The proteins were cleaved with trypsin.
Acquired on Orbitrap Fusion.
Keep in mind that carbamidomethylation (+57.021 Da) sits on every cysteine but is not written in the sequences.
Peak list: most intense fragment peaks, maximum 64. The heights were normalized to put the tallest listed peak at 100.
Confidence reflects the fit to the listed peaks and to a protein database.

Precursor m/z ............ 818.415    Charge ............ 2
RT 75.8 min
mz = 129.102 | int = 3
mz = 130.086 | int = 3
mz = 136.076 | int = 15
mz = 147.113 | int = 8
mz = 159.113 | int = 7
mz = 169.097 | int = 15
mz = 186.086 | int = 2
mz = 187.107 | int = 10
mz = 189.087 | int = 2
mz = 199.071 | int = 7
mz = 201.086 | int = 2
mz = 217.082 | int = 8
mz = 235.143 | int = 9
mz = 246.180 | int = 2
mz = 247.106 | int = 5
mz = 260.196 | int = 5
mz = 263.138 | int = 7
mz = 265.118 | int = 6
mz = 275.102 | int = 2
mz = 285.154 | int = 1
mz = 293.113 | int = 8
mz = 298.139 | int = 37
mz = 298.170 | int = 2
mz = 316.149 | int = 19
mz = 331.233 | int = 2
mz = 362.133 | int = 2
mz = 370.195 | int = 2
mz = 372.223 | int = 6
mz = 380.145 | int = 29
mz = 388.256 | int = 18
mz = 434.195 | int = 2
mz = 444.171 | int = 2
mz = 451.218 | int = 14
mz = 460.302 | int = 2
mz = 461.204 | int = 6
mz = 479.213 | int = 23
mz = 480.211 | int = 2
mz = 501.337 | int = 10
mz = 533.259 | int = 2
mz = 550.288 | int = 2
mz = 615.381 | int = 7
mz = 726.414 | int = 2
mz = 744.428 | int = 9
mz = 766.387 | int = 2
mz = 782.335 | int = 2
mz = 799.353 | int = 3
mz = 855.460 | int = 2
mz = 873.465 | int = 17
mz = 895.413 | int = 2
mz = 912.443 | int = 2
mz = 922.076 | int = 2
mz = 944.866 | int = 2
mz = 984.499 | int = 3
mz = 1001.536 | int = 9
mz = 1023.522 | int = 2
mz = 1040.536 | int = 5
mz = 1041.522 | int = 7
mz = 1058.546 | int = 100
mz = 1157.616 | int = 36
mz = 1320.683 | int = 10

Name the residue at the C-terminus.
K, that is, lysine.

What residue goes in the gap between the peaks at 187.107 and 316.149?
The spacing comes out at 129.042. That corresponds to glutamate (E), residue mass 129.043.

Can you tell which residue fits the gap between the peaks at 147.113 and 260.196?
Gap of 113.083 observed, consistent with residue mass 113.084 for leucine or isoleucine (L/I).

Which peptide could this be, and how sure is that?
VSEYVGQEENLGALK (0.99)

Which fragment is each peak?
m/z 129.102: y1-H2O
m/z 130.086: y1-NH3
m/z 136.076: imm(Y)
m/z 147.113: y1
m/z 159.113: a2
m/z 169.097: b2-H2O
m/z 186.086: internal-GQ
m/z 187.107: b2
m/z 189.087: internal-SE-CO
m/z 199.071: internal-SE-H2O
m/z 217.082: internal-SE
m/z 235.143: internal-YV-CO
m/z 260.196: y2
m/z 263.138: internal-YV
m/z 265.118: internal-EY-CO
m/z 275.102: internal-EY-H2O
m/z 285.154: internal-VGQ
m/z 293.113: internal-EY
m/z 298.139: b3-H2O
m/z 316.149: b3
m/z 331.233: y3
m/z 362.133: internal-SEY-H2O
m/z 380.145: internal-SEY
m/z 388.256: y4
m/z 444.171: internal-GQEE
m/z 451.218: a4
m/z 461.204: b4-H2O
m/z 479.213: b4
m/z 501.337: y5
m/z 615.381: y6
m/z 726.414: y7-H2O
m/z 744.428: y7
m/z 855.460: y8-H2O
m/z 873.465: y8
m/z 984.499: y9-NH3
m/z 1040.536: y10-H2O
m/z 1041.522: y10-NH3
m/z 1058.546: y10
m/z 1157.616: y11
m/z 1320.683: y12

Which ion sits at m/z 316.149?
The peak at m/z 316.149 is assigned to b3, which represents the first 3 residues (VSE), charge 1+.

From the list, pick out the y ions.
y1, y2, y3, y4, y5, y6, y7, y8, y10, y11 and y12.

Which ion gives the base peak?
What appears at m/z 1058.546 is y10, namely the last 10 residues (GQEENLGALK), charge 1+.